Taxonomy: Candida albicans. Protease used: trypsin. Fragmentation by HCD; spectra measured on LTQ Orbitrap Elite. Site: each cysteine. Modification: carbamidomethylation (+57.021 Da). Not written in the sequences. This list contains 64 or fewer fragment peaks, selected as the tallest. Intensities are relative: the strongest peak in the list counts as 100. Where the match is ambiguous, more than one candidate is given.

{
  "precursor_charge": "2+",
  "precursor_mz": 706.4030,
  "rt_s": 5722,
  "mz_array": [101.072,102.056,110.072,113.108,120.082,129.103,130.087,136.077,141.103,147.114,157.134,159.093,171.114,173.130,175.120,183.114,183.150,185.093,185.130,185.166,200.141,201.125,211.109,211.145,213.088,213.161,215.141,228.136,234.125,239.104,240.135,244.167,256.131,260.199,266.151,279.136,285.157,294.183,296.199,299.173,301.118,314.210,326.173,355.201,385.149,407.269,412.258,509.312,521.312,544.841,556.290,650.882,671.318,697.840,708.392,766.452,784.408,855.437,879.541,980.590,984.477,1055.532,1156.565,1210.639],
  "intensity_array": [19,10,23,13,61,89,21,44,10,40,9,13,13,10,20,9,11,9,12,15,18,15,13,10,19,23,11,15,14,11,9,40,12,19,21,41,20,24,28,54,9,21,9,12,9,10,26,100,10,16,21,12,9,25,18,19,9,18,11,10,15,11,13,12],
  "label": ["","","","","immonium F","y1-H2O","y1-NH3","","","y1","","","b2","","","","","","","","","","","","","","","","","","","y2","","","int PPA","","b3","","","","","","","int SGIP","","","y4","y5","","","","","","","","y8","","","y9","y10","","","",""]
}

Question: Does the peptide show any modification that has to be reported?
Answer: No, there is none to report.

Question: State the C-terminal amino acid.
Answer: K = lysine.

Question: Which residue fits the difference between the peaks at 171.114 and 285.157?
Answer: Measured gap 114.043 versus residue mass 114.043: a match to asparagine (N).

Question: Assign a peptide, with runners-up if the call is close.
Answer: {"IGNFTLSGIPPAPK": 0.99}